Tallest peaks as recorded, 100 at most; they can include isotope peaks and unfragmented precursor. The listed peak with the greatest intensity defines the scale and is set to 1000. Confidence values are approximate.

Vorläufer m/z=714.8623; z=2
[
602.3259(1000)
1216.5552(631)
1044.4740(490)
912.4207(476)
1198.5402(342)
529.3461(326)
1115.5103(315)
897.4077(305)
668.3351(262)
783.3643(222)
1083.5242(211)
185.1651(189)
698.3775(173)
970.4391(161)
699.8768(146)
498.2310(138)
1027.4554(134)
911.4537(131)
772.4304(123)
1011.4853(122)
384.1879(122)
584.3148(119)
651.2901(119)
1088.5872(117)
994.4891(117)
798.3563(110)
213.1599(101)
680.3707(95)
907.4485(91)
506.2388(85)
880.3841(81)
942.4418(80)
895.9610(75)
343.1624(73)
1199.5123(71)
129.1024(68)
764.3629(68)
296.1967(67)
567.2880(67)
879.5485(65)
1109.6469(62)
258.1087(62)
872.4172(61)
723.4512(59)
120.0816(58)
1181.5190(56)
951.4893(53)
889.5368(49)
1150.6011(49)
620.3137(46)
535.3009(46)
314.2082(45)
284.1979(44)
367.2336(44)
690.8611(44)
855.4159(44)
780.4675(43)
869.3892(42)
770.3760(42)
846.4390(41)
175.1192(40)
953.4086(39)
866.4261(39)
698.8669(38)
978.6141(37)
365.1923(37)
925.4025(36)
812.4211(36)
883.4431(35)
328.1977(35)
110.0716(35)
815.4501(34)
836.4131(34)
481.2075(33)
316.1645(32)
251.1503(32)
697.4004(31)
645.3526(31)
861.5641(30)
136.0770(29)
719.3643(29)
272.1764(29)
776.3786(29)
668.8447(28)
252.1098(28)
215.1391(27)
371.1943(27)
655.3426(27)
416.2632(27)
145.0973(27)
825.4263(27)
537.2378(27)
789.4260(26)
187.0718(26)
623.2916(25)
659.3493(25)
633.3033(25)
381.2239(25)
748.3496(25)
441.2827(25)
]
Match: VITAFNDGLNHLD
Confidence: near certain
Molecular formula: C63H97N17O21
Monoisotopic mass: 1427.7045 Da
Matched intensity: 37%
Cleavages seen: 8 of 12
Marked peaks:
110.0716,imm H
120.0816,imm F
185.1651,a(2)
213.1599,b(2)
296.1967,b(3)-H2O
314.2082,b(3)
365.1923,internal-LNH
367.2336,b(4)-H2O
384.1879,y(3)
481.2075,y(4)-NH3
498.2310,y(4)
668.3351,y(6)
783.3643,y(7)
880.3841,y(8)-NH3
897.4077,y(8)
1027.4554,y(9)-NH3
1044.4740,y(9)
1115.5103,y(10)
1198.5402,y(11)-H2O
1216.5552,y(11)

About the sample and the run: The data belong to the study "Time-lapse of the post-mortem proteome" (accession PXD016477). The sample derives from Mus musculus. Sample conditions: strain: CBB6F1; material: mandible (dentary); genotype: wild type; treatment: post-mortem at 21 °C; time: 24 h post-mortem. Digestion was done with trypsin. MS used: Q Exactive.